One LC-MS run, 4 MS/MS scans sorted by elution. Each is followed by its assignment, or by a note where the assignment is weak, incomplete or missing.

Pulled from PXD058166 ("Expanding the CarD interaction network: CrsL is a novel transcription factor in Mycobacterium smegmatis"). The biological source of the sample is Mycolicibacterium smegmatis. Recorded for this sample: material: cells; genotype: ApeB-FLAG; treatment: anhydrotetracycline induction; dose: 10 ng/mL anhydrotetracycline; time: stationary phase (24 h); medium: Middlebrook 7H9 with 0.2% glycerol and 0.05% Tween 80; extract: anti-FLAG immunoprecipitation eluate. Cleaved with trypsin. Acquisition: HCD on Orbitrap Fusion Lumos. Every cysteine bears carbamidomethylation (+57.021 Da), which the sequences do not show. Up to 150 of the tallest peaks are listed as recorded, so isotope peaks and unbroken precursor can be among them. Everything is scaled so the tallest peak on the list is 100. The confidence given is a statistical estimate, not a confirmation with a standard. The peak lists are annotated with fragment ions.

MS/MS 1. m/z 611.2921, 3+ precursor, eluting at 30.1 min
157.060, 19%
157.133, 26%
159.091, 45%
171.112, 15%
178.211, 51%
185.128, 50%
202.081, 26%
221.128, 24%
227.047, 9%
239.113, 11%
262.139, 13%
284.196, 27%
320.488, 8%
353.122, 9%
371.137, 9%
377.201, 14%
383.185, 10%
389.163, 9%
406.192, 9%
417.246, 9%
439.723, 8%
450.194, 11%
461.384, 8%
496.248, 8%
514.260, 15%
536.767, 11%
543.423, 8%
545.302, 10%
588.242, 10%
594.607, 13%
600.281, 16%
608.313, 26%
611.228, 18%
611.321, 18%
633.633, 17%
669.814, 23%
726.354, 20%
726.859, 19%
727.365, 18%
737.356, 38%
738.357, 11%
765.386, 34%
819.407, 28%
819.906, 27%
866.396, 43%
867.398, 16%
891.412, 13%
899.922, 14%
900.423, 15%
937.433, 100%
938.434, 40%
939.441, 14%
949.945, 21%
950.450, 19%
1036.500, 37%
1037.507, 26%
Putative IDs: unknown
Observed mass: 1830.854 Da

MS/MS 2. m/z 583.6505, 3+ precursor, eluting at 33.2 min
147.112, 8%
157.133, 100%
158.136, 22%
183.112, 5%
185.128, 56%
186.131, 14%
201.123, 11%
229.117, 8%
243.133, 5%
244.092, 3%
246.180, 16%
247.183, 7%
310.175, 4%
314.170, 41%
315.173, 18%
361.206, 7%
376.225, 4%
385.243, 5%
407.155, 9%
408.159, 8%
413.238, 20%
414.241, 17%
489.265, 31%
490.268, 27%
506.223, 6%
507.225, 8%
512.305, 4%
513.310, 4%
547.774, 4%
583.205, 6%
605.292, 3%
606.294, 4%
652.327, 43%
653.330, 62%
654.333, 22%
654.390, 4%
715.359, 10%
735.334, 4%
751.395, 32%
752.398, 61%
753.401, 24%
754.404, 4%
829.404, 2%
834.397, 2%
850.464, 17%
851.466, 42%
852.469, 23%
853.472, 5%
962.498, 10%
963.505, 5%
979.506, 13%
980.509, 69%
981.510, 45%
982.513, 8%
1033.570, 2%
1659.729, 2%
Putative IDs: no reliable match
Observed mass: 1747.930 Da
A peptide near this m/z would explain some peaks: AIEVVYGADVK, charge 2, m/z 582.32; its peaks: y1 147.112, b2 185.128, y2 246.180, b3 314.170, y3 361.206, b4 413.238, y5 489.265, b5 512.305, y6 652.327, y7 751.395, y8 850.464, y9 979.506

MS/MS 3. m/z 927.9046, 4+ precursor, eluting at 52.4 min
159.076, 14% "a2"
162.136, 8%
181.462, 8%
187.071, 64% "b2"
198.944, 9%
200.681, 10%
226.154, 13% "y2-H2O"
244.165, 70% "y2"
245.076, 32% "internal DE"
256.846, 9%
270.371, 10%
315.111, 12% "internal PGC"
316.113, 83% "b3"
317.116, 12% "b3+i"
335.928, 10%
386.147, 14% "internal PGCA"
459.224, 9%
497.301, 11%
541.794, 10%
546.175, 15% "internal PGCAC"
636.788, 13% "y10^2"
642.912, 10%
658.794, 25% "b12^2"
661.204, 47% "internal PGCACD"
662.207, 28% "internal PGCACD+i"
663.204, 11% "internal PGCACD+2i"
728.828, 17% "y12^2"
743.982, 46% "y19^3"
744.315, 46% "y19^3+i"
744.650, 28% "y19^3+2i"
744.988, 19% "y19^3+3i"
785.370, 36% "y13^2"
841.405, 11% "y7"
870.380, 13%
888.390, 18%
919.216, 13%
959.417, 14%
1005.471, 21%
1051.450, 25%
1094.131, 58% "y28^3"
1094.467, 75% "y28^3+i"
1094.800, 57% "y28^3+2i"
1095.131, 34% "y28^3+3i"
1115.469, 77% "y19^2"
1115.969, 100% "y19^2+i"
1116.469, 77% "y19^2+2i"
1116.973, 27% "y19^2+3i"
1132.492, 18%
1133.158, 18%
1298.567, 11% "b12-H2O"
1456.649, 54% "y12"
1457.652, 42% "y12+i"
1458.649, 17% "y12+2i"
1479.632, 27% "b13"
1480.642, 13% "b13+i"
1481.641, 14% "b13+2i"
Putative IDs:
1. ADEIGGTWRDNTYPGCACDIPSHMYSFSFEPK	0.90
Observed mass: 3707.589 Da

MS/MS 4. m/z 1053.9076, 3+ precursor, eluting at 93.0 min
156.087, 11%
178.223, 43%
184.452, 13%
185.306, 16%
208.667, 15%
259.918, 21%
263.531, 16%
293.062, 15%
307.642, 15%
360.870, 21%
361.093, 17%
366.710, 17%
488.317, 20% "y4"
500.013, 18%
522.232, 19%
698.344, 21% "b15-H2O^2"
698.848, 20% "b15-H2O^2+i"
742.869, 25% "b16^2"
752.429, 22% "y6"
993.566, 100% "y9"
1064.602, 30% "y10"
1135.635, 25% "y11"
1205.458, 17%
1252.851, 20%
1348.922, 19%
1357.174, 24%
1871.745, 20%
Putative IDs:
1. DRFPAPSGAAVATTAAVGISALAAGALTYSLLR	0.60
Observed mass: 3158.701 Da